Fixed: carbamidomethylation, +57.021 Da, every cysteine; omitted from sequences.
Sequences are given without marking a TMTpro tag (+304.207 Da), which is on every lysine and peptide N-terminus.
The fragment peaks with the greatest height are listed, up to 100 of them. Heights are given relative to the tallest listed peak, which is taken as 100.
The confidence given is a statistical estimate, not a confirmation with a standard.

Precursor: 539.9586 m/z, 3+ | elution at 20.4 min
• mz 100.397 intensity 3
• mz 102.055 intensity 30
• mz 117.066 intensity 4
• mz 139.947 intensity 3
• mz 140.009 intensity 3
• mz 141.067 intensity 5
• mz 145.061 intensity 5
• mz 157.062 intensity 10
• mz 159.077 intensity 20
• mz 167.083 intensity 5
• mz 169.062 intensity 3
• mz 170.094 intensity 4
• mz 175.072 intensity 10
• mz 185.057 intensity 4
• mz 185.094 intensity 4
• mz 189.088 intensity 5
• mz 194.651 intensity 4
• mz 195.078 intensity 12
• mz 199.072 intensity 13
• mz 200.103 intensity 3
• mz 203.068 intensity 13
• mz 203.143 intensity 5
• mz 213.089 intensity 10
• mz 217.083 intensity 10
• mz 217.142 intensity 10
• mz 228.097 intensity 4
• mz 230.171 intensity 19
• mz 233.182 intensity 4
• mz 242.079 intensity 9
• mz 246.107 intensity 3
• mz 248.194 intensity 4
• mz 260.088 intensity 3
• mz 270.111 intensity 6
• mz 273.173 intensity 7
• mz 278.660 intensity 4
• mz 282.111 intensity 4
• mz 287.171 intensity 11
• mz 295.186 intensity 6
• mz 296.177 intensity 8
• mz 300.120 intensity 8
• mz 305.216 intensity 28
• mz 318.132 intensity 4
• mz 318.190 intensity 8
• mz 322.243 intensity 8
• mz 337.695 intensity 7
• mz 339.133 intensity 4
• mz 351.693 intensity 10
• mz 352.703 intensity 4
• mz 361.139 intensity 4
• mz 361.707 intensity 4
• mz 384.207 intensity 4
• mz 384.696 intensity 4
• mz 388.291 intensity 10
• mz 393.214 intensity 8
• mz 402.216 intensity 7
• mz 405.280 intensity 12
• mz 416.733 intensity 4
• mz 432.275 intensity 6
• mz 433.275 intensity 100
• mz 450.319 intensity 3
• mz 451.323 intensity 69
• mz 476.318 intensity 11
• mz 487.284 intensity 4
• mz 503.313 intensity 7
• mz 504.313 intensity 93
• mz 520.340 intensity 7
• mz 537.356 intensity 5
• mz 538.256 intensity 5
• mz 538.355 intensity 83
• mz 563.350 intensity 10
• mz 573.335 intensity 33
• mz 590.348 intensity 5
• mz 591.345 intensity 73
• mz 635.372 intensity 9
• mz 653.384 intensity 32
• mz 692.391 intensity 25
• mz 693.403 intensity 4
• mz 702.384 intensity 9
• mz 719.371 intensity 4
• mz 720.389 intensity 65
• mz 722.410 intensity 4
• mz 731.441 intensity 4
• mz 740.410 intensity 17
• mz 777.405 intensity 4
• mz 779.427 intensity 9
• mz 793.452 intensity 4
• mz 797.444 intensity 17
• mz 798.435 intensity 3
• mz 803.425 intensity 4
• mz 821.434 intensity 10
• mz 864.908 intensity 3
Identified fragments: 451.323 y1, 538.355 y2, 653.384 y3, 740.410 y4, 797.444 y5, 433.275 b1, 504.313 b2, 591.345 b3, 720.389 b4, 821.434 b5, 520.340 y2-18, 635.372 y3-18, 318.190 y3-18(2+), 722.410 y4-18, 361.707 y4-18(2+), 779.427 y5-18, 487.284 b2-17, 573.335 b3-18, 702.384 b4-18, 803.425 b5-18, 405.280 a1, 476.318 a2, 563.350 a3, 692.391 a4, 117.066 internal GS-28, 141.067 internal AS-18, 145.061 internal GS, 159.077 internal AS, 175.072 internal SD-28, 185.057 internal SD-18, 189.088 internal SE-28, 199.072 internal SE-18, 203.068 internal SD, 217.083 internal SE, 242.079 internal GSD-18, 260.088 internal GSD, 300.120 internal SET-18, 318.132 internal SET, 361.139 internal TGSD, 102.055 Imm-E, 305.216 intact tag
Candidate: QASETGSDSK - 0.99
Mods: only the fixed ones; Monoisotopic mass: 1616.8503 Da; Precursor mass error: +2.3 ppm; Share of listed intensity explained: 76%; Backbone bonds with an ion: 9 of 9; Source protein: Protocadherin 1 (Pcdh1, F7BJK1); Neutral mass: 1616.854 Da

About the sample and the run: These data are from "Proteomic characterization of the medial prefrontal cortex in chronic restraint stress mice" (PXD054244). Taxon: Mus musculus. Sample details: material: medial prefrontal cortex. Protease for the digest: trypsin. The experiment used Orbitrap Fusion Lumos as its mass spectrometer.